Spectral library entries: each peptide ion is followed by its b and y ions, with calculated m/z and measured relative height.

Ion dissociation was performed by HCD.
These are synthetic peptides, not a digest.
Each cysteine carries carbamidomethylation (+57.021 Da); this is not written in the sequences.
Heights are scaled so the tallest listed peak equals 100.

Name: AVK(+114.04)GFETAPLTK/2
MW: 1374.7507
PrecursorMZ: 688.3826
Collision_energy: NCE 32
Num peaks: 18
147.113 8 y1+
171.113 7 b2+
248.160 24 y2+
361.245 3 y3+
413.251 38 b3+
458.297 83 y4+
470.272 2 b4+
529.334 14 y5+
603.330 46 y10++
617.341 3 b5+
630.382 20 y6+
652.864 5 y11++
759.425 21 y7+
847.431 2 b7+
906.493 23 y8+
918.468 7 b8+
963.515 100 y9+
1205.652 19 y10+

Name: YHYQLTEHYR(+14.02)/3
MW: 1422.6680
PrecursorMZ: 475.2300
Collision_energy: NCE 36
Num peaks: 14
189.135 44 y1+
245.132 29 y3++
301.130 100 b2+
352.198 39 y2+
360.177 9 y5++
416.719 3 y6++
464.193 22 b3+
489.257 56 y3+
562.280 3 y8++
592.251 17 b4+
618.299 34 y4+
719.347 49 y5+
832.431 37 y6+
960.490 10 y7+

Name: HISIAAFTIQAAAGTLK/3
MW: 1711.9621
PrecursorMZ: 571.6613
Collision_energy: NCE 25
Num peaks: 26
147.113 4 y1+
251.150 3 b2+
260.197 4 y2+
297.174 3 b6++
361.245 4 y3+
370.708 9 b7++
380.222 11 y8++
418.266 14 y4+
421.232 34 b8++
436.764 12 y9++
477.774 11 b9++
487.287 4 y10++
489.303 18 y5+
522.303 9 b5+
541.803 6 b10++
560.340 46 y6+
577.322 19 b11++
593.341 40 b6+
612.840 4 b12++
631.377 76 y7+
740.409 31 b7+
759.436 100 y8+
841.457 51 b8+
872.520 23 y9+
954.541 10 b9+
973.568 10 y10+

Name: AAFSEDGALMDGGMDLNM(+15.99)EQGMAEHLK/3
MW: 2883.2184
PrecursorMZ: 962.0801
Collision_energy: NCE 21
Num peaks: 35
143.081 11 b2+
147.113 3 y1+
260.197 3 y2+
290.150 30 b3+
377.182 21 b4+
397.256 6 y3+
506.225 15 b5+
526.298 4 y4+
595.271 3 y10++
597.336 4 y5+
621.251 19 b6+
652.292 7 y11++
678.273 6 b7+
708.834 6 y12++
749.310 26 b8+
766.348 5 y13++
785.397 7 y7+
831.868 5 y14++
860.379 11 y15++
862.394 23 b9+
888.889 31 y16++
946.403 67 y17++
993.435 9 b10+
1011.923 100 y18++
1042.499 4 y9+
1068.465 80 y19++
1103.984 24 y20++
1108.462 5 b11+
1132.494 61 y21++
1190.008 82 y22++
1254.529 34 y23++
1298.045 52 y24++
1303.577 5 y11+
1371.579 12 y25++
1416.661 3 y12+

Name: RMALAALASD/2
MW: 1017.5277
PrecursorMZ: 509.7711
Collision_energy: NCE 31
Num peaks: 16
134.045 15 y1+
221.077 81 y2+
272.157 4 b5++
292.114 9 y3+
307.676 15 b6++
364.218 21 b7++
399.736 6 b8++
405.198 1 y4+
443.252 4 b9++
472.270 4 b4+
476.235 2 y5+
543.307 17 b5+
614.344 100 b6+
727.428 93 b7+
798.465 76 b8+
885.497 3 b9+

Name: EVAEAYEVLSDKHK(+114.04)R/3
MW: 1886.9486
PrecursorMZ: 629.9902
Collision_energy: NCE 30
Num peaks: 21
175.119 7 y1+
229.118 18 b2+
300.155 4 b3+
341.709 2 y4++
417.257 7 y2+
442.738 7 y6++
499.281 11 y7++
548.815 20 y8++
554.316 15 y3+
613.336 29 y9++
682.411 15 y4+
694.868 62 y10++
730.386 90 y11++
794.908 46 y12++
797.438 8 y5+
830.426 100 y13++
879.960 2 y14++
884.470 24 y6+
997.554 20 y7+
1096.622 9 y8+
1225.665 6 y9+

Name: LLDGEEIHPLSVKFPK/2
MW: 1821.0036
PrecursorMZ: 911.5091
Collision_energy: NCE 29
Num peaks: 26
147.113 18 y1+
227.175 8 b2+
244.166 100 y2+
342.202 6 b3+
391.234 27 y3+
519.329 8 y4+
526.816 7 y9++
657.309 27 b6+
705.429 8 y6+
740.912 30 y13++
770.393 12 b7+
789.930 16 b14++
798.425 32 y14++
838.456 9 b15++
854.967 8 y15++
907.452 58 b8+
915.566 90 y8+
1052.625 43 y9+
1117.589 9 b10+
1165.709 16 y10+
1204.621 6 b11+
1294.752 13 y11+
1303.689 7 b12+
1431.784 15 b13+
1578.853 20 b14+
1595.843 6 y14+